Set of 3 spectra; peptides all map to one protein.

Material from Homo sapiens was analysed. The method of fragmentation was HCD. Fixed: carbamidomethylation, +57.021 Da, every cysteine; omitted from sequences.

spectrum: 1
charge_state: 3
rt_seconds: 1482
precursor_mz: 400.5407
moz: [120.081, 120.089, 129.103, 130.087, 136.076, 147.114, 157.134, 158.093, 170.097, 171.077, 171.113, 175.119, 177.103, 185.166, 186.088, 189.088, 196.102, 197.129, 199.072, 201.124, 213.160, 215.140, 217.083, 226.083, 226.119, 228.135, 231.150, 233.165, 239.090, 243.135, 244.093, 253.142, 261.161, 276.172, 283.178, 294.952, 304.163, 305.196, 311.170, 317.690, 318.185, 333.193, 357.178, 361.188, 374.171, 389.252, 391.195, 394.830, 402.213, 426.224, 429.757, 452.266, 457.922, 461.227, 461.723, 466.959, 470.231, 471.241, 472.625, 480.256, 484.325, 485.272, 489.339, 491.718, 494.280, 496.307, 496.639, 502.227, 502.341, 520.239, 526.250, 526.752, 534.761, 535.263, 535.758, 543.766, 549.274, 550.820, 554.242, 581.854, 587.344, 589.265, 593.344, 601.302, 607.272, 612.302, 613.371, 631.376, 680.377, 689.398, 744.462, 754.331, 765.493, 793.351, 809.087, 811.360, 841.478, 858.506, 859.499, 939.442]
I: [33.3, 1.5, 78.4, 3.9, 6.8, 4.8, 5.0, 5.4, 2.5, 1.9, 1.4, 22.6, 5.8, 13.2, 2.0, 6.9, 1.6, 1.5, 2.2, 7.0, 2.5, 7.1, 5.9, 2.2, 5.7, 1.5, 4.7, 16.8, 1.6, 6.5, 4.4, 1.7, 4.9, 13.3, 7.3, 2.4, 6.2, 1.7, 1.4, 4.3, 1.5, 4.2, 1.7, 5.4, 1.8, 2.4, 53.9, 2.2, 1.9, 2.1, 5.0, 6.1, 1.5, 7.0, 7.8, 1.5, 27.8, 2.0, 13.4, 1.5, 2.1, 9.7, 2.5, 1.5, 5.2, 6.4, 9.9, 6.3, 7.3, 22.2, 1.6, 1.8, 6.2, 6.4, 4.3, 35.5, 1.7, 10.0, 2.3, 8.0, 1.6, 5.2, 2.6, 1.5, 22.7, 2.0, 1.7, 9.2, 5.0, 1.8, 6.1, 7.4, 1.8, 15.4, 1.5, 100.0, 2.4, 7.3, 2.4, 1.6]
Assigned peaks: y1 = 175.119, y2 = 304.163, y3 = 391.195, y3++ = 196.102, y4 = 520.239, y5 = 607.272, y6 = 754.331, y7 = 811.360, y8 = 939.442, y8++ = 470.231, b2 = 261.161, b3 = 389.252, b5 = 593.344, b6 = 680.377, y1-NH3 = 158.093, y3-NH3 = 374.171, y4-H2O = 502.227, y5-H2O = 589.265, y7-H2O = 793.351, y8-H2O++ = 461.227, y8-NH3++ = 461.723, a2 = 233.165, internal SE-CO = 189.088, internal SE-H2O = 199.072, internal SE = 217.083, internal KGF = 333.193, F immonium = 120.081
Sequences that fit:
- FLKGFSESER, probability 98%

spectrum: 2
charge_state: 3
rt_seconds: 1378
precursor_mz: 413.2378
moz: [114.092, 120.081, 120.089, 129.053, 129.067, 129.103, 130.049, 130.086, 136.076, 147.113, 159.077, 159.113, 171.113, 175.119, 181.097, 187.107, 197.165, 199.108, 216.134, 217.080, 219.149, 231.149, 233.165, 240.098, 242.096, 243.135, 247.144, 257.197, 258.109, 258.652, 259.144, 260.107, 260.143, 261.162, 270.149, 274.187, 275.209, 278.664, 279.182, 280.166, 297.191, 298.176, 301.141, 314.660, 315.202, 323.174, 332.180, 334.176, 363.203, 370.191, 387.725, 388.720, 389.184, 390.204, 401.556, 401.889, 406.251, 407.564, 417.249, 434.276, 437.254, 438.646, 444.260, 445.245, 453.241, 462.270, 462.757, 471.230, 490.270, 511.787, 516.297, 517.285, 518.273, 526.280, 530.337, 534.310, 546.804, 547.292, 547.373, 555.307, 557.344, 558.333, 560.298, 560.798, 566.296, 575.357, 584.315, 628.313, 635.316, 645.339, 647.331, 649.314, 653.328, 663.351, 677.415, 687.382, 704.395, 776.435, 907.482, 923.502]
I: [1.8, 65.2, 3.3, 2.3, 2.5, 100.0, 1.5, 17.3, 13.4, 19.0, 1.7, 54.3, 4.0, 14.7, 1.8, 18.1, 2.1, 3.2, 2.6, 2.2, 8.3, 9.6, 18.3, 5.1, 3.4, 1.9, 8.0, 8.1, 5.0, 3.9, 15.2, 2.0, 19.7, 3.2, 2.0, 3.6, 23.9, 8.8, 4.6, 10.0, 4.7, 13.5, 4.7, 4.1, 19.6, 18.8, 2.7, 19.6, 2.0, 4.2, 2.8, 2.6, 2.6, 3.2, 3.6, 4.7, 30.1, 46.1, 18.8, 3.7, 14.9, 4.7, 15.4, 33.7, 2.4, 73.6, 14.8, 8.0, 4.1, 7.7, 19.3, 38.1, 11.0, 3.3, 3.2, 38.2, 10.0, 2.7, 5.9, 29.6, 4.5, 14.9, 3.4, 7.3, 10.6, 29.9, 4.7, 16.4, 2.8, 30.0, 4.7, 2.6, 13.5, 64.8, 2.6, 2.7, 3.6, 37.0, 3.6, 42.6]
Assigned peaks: y1 = 147.113, y2 = 275.209, y3 = 406.251, y4 = 534.310, y5 = 663.351, y5++ = 332.180, y6 = 776.435, y6++ = 388.720, y7 = 923.502, y8++ = 511.787, y9++ = 555.307, b2 = 216.134, b3 = 315.202, b4 = 462.270, b5 = 575.357, b6 = 704.395, y1-H2O = 129.103, y1-NH3 = 130.086, y2-H2O = 257.197, y4-H2O = 516.297, y4-NH3 = 517.285, y4-NH3++ = 259.144, y5-H2O = 645.339, y5-H2O++ = 323.174, y7-H2O++ = 453.241, b2-NH3 = 199.108, b3-H2O = 297.191, b3-NH3 = 298.176, b4-H2O = 444.260, b4-NH3 = 445.245, b5-H2O = 557.344, b5-NH3 = 558.333, b6-NH3 = 687.382, a4 = 434.276, p-NH3+++ = 407.564, internal SV-CO = 159.113, internal SV = 187.107, internal VF-CO = 219.149, internal FL-CO = 233.165, internal EQ-H2O = 240.098, internal LE = 243.135, internal VF = 247.144, internal EQ = 258.109, internal QM = 260.107, internal MK = 260.143, internal FL = 261.162, internal SVF = 334.176, internal FLE = 390.204, F immonium = 120.081
Sequences that fit:
- KSVFLEQMKK, probability 99%

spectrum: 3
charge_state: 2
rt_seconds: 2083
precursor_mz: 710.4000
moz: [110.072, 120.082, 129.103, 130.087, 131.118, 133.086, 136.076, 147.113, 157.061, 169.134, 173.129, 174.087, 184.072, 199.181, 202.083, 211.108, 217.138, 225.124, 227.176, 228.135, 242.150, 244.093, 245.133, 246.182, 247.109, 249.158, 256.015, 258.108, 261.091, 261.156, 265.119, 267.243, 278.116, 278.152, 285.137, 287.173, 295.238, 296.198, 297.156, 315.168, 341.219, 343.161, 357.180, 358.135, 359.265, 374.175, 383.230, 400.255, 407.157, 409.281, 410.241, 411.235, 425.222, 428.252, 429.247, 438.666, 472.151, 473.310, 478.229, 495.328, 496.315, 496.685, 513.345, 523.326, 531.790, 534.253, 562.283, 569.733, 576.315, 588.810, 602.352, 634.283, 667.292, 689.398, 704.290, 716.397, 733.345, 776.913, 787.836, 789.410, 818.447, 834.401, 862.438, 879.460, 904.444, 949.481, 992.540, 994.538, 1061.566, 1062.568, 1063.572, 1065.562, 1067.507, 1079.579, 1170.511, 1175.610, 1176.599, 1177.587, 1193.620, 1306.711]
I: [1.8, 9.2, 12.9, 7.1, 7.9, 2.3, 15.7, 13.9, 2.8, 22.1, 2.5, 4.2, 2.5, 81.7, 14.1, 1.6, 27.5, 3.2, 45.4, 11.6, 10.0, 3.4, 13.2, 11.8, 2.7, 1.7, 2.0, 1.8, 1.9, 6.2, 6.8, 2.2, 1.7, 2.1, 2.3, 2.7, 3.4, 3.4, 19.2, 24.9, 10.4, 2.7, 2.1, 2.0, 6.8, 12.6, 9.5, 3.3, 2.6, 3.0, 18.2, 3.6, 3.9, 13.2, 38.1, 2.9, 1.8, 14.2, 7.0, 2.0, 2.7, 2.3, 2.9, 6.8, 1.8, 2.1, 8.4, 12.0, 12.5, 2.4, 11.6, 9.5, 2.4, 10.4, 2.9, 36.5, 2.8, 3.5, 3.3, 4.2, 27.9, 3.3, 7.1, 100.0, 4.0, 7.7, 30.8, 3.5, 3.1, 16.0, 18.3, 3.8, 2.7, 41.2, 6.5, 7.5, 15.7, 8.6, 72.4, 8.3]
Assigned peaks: y1 = 147.113, y2 = 246.182, y3 = 359.265, y4 = 473.310, y5 = 602.352, y6 = 716.397, y7 = 879.460, y8 = 992.540, y9 = 1079.579, y10 = 1193.620, y11 = 1306.711, b2 = 227.176, b3 = 341.219, b4 = 428.252, b7 = 818.447, y1-H2O = 129.103, y1-NH3 = 130.087, y7-NH3 = 862.438, y9-H2O = 1061.566, y10-H2O = 1175.610, y10-NH3 = 1176.599, b4-H2O = 410.241, b5-H2O = 523.326, a2 = 199.181, a4 = 400.255, internal NS-CO = 174.087, internal NS-H2O = 184.072, internal NS = 202.083, internal LN = 228.135, internal NE = 244.093, internal YN = 278.116, internal LNS-H2O = 297.156, internal LNS = 315.168, internal ENL = 357.180, internal NEN = 358.135, internal YNE = 407.157, internal NSLY = 478.229, Y immonium = 136.076
Sequences that fit:
- ILNSLYNENLVK, probability 99%

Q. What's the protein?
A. eIF5-mimic protein 2 (BZW1, Q7L1Q6).

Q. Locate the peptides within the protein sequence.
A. FLKGFSESER (138-147), ILNSLYNENLVK (167-178), KSVFLEQMKK (390-399).

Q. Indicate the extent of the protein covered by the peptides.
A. Together they cover 32 out of 419 residues (8%).